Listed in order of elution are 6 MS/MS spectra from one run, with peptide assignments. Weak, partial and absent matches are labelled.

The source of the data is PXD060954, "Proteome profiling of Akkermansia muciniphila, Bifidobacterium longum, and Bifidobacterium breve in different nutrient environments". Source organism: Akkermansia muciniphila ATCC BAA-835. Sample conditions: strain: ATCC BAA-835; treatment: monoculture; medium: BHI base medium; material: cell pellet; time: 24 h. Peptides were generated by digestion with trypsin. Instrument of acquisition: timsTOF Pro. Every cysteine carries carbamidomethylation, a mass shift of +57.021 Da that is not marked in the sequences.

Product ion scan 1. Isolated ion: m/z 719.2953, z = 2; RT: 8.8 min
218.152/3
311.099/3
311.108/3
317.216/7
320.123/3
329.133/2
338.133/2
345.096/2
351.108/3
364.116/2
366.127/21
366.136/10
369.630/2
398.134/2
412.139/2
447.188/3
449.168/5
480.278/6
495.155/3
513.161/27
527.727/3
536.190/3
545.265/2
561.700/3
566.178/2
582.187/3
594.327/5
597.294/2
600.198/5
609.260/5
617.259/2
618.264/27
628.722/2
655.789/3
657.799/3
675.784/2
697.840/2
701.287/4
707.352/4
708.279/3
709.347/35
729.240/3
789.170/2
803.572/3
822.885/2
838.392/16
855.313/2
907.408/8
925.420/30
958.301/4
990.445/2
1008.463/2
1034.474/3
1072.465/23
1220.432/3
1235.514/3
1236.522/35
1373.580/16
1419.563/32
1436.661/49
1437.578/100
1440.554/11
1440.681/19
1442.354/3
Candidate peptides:
1. SDYM(ox)SEN(deam)NYVAK	high
2. SDYM(ox)SENN(deam)YVAK	very low
Too few site-determining ions to place the modification firmly.
Identified fragments, taking the likeliest candidate:
218.152/3 y2
311.099/3 ?
311.108/3 ?
317.216/7 y3
320.123/3 ?
329.133/2 ?
338.133/2 a3
345.096/2 ?
351.108/3 ?
364.116/2 int M(ox)SE
366.127/21 b3
366.136/10 ?
369.630/2 ?
398.134/2 int YM(ox)S
412.139/2 ?
447.188/3 ?
449.168/5 ?
480.278/6 y4
495.155/3 b4-H2O
513.161/27 b4
527.727/3 y9-H2O^2+
536.190/3 ?
545.265/2 ?
561.700/3 ?
566.178/2 ?
582.187/3 b5-H2O
594.327/5 y5
597.294/2 ?
600.198/5 b5
609.260/5 y10-H2O^2+
617.259/2 ?
618.264/27 y10^2+
628.722/2 ?
655.789/3 ?
657.799/3 ?
675.784/2 y11^2+
697.840/2 ?
701.287/4 ?
707.352/4 ?
708.279/3 ?
709.347/35 y6
729.240/3 b6
789.170/2 ?
803.572/3 ?
822.885/2 ?
838.392/16 y7
855.313/2 ?
907.408/8 y8-H2O
925.420/30 y8
958.301/4 b8
990.445/2 ?
1008.463/2 y9-CH4SO
1034.474/3 ?
1072.465/23 y9
1220.432/3 b10
1235.514/3 y10
1236.522/35 ?
1373.580/16 ?
1419.563/32 ?
1436.661/49 ?
1437.578/100 p
1440.554/11 ?
1440.681/19 ?
1442.354/3 ?

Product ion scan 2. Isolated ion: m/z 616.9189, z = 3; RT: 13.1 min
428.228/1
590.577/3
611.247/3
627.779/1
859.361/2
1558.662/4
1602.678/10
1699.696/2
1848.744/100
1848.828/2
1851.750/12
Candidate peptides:
1. MDGYEETGAGNAGLNVGR + a calcium ion in place of two protons (+37.947 Da) (site open)	low
Identified fragments:
428.228/1 y4-NH3
590.577/3 ?
611.247/3 p-NH3^3+
627.779/1 ?
859.361/2 y17^2+
1558.662/4 ?
1602.678/10 y16
1699.696/2 y17-H2O
1848.744/100 p
1848.828/2 ?
1851.750/12 ?

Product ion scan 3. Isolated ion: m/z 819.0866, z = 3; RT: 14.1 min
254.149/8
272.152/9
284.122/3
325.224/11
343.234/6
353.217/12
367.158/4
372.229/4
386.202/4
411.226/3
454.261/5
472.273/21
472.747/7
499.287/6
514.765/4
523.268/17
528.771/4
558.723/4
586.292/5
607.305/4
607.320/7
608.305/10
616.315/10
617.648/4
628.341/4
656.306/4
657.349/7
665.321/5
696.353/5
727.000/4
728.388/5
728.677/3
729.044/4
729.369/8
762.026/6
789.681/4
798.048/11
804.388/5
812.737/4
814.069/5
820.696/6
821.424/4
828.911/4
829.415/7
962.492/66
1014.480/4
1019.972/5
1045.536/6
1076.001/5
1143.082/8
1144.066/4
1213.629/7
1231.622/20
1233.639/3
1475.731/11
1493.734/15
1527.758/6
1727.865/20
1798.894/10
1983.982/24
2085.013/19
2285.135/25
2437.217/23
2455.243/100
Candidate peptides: no reliable match

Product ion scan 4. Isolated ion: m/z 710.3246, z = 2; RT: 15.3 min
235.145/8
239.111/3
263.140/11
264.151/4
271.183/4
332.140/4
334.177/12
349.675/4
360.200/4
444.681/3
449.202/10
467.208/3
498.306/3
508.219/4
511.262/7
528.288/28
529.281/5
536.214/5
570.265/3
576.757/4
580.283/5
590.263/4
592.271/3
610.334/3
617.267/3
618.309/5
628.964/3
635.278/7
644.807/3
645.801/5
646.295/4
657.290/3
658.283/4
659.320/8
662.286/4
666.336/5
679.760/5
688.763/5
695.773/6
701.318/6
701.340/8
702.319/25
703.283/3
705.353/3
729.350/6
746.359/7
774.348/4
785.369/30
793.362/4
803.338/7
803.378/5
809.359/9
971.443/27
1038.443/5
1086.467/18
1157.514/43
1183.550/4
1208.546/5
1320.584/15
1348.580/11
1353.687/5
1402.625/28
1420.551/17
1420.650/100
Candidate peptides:
1. VYADWGS(-h2o)MPANAR	low
Identified fragments:
235.145/8 a2
239.111/3 ?
263.140/11 b2
264.151/4 ?
271.183/4 ?
332.140/4 ?
334.177/12 b3
349.675/4 ?
360.200/4 y3
444.681/3 ?
449.202/10 b4
467.208/3 ?
498.306/3 ?
508.219/4 ?
511.262/7 y5-NH3
528.288/28 y5
529.281/5 ?
536.214/5 int YADW
570.265/3 y11-H2O^2+
576.757/4 ?
580.283/5 ?
590.263/4 ?
592.271/3 ?
610.334/3 ?
617.267/3 b5-H2O
618.309/5 ?
628.964/3 ?
635.278/7 b5
644.807/3 ?
645.801/5 ?
646.295/4 ?
657.290/3 ?
658.283/4 ?
659.320/8 y6
662.286/4 ?
666.336/5 ?
679.760/5 ?
688.763/5 ?
695.773/6 ?
701.318/6 p-H2O^2+
701.340/8 ?
702.319/25 ?
703.283/3 ?
705.353/3 ?
729.350/6 ?
746.359/7 ?
774.348/4 ?
785.369/30 y8
793.362/4 ?
803.338/7 ?
803.378/5 ?
809.359/9 ?
971.443/27 y9
1038.443/5 ?
1086.467/18 y10
1157.514/43 y11
1183.550/4 ?
1208.546/5 ?
1320.584/15 y12
1348.580/11 ?
1353.687/5 ?
1402.625/28 ?
1420.551/17 ?
1420.650/100 ?

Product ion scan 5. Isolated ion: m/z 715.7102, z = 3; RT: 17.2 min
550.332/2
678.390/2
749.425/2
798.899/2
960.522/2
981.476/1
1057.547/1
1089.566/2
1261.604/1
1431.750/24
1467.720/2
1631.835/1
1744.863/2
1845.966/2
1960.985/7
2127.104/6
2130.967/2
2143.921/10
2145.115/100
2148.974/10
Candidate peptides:
1. AIDTLKLEGDEAT(-h2o)GAQIVYR	very low
Identified fragments:
550.332/2 y4
678.390/2 y5
749.425/2 y6
798.899/2 ?
960.522/2 y9
981.476/1 ?
1057.547/1 ?
1089.566/2 y10
1261.604/1 y12
1431.750/24 ?
1467.720/2 b15
1631.835/1 y15
1744.863/2 ?
1845.966/2 y17
1960.985/7 y18
2127.104/6 ?
2130.967/2 ?
2143.921/10 ?
2145.115/100 p
2148.974/10 ?

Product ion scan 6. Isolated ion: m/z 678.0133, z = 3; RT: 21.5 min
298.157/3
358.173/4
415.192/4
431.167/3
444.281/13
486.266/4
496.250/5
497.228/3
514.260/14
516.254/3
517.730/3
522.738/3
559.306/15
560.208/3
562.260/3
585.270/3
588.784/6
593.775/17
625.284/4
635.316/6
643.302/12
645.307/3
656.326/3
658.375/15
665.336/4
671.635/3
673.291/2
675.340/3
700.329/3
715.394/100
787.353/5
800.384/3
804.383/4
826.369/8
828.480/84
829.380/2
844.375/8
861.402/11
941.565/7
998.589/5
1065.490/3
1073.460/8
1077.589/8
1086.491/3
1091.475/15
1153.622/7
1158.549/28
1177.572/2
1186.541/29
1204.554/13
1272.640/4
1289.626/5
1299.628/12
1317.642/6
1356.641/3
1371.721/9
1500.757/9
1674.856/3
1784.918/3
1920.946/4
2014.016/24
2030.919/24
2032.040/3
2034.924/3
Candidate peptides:
1. AASQGVEGSGW(kyn)GILGVDPISK	high
Identified fragments:
298.157/3 ?
358.173/4 b4
415.192/4 b5
431.167/3 ?
444.281/13 y4
486.266/4 a6
496.250/5 b6-H2O
497.228/3 b6-NH3
514.260/14 b6
516.254/3 ?
517.730/3 ?
522.738/3 ?
559.306/15 y5
560.208/3 ?
562.260/3 ?
585.270/3 ?
588.784/6 ?
593.775/17 ?
625.284/4 b7-H2O
635.316/6 ?
643.302/12 b7
645.307/3 ?
656.326/3 ?
658.375/15 y6
665.336/4 ?
671.635/3 ?
673.291/2 ?
675.340/3 ?
700.329/3 b8
715.394/100 y7
787.353/5 b9
800.384/3 ?
804.383/4 ?
826.369/8 b10-H2O
828.480/84 y8
829.380/2 ?
844.375/8 b10
861.402/11 ?
941.565/7 y9
998.589/5 y10
1065.490/3 ?
1073.460/8 b12-H2O
1077.589/8 ?
1086.491/3 ?
1091.475/15 b12
1153.622/7 ?
1158.549/28 ?
1177.572/2 ?
1186.541/29 b13-H2O
1204.554/13 b13
1272.640/4 ?
1289.626/5 ?
1299.628/12 b14-H2O
1317.642/6 b14
1356.641/3 b15-H2O
1371.721/9 y14-H2O
1500.757/9 y15-H2O
1674.856/3 y17
1784.918/3 y18-H2O
1920.946/4 ?
2014.016/24 ?
2030.919/24 ?
2032.040/3 p
2034.924/3 ?